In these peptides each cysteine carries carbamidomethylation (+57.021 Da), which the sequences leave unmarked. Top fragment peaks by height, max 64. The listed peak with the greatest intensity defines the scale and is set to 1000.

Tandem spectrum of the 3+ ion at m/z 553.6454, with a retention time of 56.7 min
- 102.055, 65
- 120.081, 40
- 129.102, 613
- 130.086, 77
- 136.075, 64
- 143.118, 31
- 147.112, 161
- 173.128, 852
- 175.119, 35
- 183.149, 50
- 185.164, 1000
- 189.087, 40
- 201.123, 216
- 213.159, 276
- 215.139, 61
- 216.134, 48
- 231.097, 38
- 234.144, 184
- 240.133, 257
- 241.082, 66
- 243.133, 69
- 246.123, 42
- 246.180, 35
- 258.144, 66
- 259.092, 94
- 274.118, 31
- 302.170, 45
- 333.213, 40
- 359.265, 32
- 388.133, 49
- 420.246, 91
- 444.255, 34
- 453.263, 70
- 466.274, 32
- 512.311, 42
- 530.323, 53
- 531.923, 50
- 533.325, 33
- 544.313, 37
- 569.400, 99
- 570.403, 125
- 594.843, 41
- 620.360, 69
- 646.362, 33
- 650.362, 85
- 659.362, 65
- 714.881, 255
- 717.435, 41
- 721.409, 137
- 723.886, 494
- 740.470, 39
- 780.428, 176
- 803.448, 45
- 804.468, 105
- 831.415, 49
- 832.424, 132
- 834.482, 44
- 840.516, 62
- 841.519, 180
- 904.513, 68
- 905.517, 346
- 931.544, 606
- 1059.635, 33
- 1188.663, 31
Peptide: VIEEEKPITSLSVSK
Probability: 0.99
Formula: C73H127N17O26; Matched intensity: 77%; Bonds covered: 13 of 14; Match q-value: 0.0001; From protein: CTLH domain-containing protein (AXG93_1923s1270, A0A176VE31); Species: Marchantia polymorpha
What each peak is:
102.055 imm. E
129.102 y1-H2O
130.086 y1-NH3
147.112 y1
173.128 int(SL-CO)
185.164 a2
189.087 int(TS)
201.123 int(SL)
213.159 b2
215.139 int(IT)
216.134 y2-H2O
231.097 int(EE-CO)
234.144 y2
240.133 int(EK-H2O)
241.082 int(EE-H2O)
243.133 int(IE)
258.144 int(EK)
259.092 int(EE)
302.170 y6-NH3²⁺
333.213 y3
388.133 int(EEE)
420.246 y4
466.274 y9²⁺
530.323 y10²⁺
533.325 y5
594.843 y11²⁺
620.360 y6
650.362 y12-H2O²⁺
659.362 y12²⁺
714.881 y13-H2O²⁺
721.409 y7
723.886 y13²⁺
780.428 y14²⁺
931.544 y9
1059.635 y10

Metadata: The specimen is from Marchantia polymorpha. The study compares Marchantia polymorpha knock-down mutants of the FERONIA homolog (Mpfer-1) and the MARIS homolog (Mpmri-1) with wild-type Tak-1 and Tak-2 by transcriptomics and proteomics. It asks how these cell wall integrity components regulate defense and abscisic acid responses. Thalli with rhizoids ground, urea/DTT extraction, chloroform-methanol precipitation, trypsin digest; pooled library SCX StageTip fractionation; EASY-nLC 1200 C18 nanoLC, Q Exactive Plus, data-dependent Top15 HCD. The digestion used trypsin. The measurements used Q Exactive Plus as the mass spectrometer and HCD for fragmentation.